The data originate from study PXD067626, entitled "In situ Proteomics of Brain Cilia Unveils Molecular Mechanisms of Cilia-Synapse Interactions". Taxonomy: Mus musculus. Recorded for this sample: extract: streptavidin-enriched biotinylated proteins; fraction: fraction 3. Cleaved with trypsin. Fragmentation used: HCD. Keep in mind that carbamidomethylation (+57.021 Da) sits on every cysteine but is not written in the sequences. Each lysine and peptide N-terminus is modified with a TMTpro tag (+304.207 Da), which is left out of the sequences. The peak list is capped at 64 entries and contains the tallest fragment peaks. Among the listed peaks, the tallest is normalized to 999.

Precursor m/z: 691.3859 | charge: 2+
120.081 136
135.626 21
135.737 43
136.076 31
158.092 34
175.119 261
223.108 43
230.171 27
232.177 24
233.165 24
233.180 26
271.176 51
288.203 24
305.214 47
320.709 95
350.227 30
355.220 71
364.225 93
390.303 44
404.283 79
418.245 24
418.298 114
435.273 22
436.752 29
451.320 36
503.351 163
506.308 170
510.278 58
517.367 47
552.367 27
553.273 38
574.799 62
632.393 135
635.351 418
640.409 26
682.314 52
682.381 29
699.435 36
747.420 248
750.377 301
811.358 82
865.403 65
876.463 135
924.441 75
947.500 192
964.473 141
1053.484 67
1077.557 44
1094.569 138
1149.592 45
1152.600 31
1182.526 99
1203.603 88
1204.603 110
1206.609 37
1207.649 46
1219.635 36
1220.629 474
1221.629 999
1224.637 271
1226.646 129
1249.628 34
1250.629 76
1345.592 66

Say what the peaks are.
175.119 y1 +R, 288.203 y2 +I, 435.273 y3 +F, 506.308 y4 +A, 635.351 y5 +E, 750.377 y6 +D, 865.403 y7 +D, 964.473 y8 +V, 418.298 b1 +L, 517.367 b2 +V, 632.393 b3 +D, 747.420 b4 +D, 876.463 b5 +E, 947.500 b6 +A, 1094.569 b7 +F, 1207.649 b8 +I, 158.092 y1-NH3, 271.176 y2-NH3, 418.245 y3-NH3, 390.303 a1, 682.381 parent-H2O²⁺, 120.081 imm F, 305.214 whole tag

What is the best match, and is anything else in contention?
LVDDEAFIR
Certainty: 99%
Competing matches: none in contention

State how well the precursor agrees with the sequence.
m/z (calc) = 691.3860; error = -0.1 ppm.

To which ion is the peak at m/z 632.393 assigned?
m/z 632.393: b3, the first 3 residues (LVD), charge 1+.